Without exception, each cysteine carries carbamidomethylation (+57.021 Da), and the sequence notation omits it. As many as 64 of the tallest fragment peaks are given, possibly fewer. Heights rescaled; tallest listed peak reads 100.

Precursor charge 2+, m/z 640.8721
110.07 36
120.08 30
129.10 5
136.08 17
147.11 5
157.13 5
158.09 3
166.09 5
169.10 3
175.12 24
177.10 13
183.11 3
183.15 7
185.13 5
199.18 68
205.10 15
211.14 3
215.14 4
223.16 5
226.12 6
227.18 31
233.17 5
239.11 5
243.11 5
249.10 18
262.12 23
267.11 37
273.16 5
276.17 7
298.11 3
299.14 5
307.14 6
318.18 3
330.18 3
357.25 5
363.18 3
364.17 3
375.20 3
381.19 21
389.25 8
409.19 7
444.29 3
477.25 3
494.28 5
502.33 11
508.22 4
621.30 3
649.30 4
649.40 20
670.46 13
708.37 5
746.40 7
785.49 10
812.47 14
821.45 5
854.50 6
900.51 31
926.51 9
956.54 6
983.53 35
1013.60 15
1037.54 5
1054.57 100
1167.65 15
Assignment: ILAGNYFLLTR
Estimated confidence: 99%
Lower-ranked matches: n/a
Molecular formula: C61H97N15O15; Precursor mass error: +0.6 ppm; Cleavages seen: 10 of 10; Stretches of unproven order: none
Interpreted peaks: 120.08 immonium F; 136.08 immonium Y; 157.13 int(LA-CO); 158.09 y1-NH3; 175.12 y1; 185.13 int(LA); 199.18 a2; 215.14 int(LT); 227.18 b2; 243.11 int(AGN); 276.17 y2; 389.25 y3; 502.33 y4; 649.40 y5; 812.47 y6; 926.51 y7; 983.53 y8; 1037.54 y9-NH3; 1054.57 y9; 1167.65 y10

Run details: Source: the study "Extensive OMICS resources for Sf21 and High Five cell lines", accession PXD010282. Organisms in this study: Spodoptera frugiperda and Trichoplusia ni. Experimental condition: strain: Sf21; material: cells; extract: tryptic peptides, high pH reversed-phase prefractionated; method: MaxQuant Andromeda peak list, HCD FTMS. Protein cleavage by trypsin. These are deconvoluted peaks, so an ion of higher charge, the precursor included, can appear at its 1+ m/z.